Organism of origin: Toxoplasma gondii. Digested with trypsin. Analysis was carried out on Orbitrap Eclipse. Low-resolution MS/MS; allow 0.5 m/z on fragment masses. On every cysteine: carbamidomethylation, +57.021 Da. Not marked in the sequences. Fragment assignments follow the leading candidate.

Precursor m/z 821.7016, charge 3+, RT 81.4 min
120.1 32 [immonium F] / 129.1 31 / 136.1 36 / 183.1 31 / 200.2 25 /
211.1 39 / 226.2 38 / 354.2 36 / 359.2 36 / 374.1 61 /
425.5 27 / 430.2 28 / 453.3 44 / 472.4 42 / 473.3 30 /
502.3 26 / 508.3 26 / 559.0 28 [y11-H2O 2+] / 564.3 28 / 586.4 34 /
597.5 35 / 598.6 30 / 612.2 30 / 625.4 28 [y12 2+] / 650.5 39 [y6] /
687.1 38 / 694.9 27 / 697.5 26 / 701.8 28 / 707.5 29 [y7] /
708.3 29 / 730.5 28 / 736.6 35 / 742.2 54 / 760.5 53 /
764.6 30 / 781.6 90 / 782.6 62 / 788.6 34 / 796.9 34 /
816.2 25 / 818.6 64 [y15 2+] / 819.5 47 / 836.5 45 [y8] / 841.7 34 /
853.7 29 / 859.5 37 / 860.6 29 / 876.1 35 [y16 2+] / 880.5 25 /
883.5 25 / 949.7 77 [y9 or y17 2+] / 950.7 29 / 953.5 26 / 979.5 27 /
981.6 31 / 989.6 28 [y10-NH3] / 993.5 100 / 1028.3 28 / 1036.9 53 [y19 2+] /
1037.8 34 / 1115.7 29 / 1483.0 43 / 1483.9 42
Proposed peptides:
* EDM(ox)SSFDCLIDKGLEGSSDLTK 90%
Modified residues: oxidation on M3 | Molecular formula: C101H163N25O42S2 | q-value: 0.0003 | Species: Toxoplasma gondii | Neutral mass: 2462.083 Da